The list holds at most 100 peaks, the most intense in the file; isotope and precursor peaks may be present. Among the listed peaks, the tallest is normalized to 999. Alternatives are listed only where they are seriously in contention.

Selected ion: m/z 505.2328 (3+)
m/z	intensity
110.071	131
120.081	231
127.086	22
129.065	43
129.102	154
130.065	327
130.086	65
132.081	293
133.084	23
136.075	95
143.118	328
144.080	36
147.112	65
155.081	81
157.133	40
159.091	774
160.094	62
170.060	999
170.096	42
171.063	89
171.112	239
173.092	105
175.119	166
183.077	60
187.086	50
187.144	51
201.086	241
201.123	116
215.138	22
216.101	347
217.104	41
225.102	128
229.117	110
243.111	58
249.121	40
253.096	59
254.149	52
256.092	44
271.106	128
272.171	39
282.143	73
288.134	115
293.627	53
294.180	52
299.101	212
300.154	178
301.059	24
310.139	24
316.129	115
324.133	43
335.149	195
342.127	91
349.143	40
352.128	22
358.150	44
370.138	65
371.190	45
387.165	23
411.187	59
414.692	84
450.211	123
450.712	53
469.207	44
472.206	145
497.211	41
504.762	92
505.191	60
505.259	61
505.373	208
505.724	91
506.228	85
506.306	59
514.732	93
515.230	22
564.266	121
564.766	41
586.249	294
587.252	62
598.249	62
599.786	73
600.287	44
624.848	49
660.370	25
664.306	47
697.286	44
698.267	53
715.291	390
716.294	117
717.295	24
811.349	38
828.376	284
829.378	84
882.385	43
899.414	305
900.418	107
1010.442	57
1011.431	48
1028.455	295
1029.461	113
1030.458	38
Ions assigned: 175.119 [y1], 335.149 [y2], 472.206 [y3], 586.249 [y4], 293.627 [y4^2], 715.291 [y5], 358.150 [y5^2], 828.376 [y6], 414.692 [y6^2], 899.414 [y7], 450.211 [y7^2], 1028.455 [y8], 514.732 [y8^2], 564.266 [y9^2], 599.786 [y10^2], 664.306 [y11^2], 316.129 [b2], 387.165 [b3], 697.286 [y5-18], 698.267 [y5-17], 349.143 [y5-18^2], 811.349 [y6-17], 882.385 [y7-17], 1010.442 [y8-18], 1011.431 [y8-17], 288.134 [a2], 143.118 [int. AV-28], 171.112 [int. AV], 173.092 [int. EA-28], 183.077 [int. EA-18], 201.086 [int. EA], 201.123 [int. VE-28], 229.117 [int. VE], 282.143 [int. EAV-18], 300.154 [int. EAV], 371.190 [int. AVEA], 110.071 [Imm-H], 159.091 [Imm-W], 160.094 [Imm-W 13C], 450.712 [y7^2 13C], 515.230 [y8^2 13C], 564.766 [y9^2 13C], 587.252 [y4 13C], 600.287 [y10^2 13C], 716.294 [y5 13C], 717.295 [y5 13C2], 829.378 [y6 13C], 900.418 [y7 13C], 1029.461 [y8 13C], 1030.458 [y8 13C2]
Possible sequences:
1. WEAVEALENHC[Carbamidomethyl]R (confidence 99%)
Modified residues: carbamidomethylation on C11; Formula: C64H96N20O21S; Calculated monoisotopic mass: 1512.6780 Da; Precursor mass error: -0.9 ppm; Intensity explained: 56%; Backbone bonds with an ion: 11 of 11; Source protein: Mannosyl-oligosaccharide 1,2-alpha-mannosidase IA (MAN1A1, P33908); Residues: 569-580; Taxon: Homo sapiens; Measured neutral mass: 1512.677 Da; Stretches of unproven order: none

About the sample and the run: The specimen is from Homo sapiens. Experimental condition: material: urine; clinical group: healthy; extract: protein fraction (ultrafiltration retentate, digested); fraction: fraction 6; method: LC-MS/MS, Q Exactive. Fragment ions were generated by HCD.